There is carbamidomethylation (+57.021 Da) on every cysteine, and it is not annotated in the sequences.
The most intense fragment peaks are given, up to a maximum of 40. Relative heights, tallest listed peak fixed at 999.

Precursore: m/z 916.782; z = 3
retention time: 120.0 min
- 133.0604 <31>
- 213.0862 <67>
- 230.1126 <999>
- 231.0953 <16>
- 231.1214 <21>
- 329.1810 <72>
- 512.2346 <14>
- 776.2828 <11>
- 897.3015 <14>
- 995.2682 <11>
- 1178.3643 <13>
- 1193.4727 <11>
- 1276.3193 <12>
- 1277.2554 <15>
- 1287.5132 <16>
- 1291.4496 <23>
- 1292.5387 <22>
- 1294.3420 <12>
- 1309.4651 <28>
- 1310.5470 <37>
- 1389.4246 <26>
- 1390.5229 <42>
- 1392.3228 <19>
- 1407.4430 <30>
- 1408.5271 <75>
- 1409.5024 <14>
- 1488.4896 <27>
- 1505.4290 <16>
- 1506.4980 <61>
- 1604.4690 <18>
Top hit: unidentified

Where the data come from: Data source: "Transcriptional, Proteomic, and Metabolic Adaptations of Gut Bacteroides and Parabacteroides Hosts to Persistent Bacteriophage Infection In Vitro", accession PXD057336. Digestion: trypsin. Instrument: Orbitrap Exploris 480; fragmentation: HCD.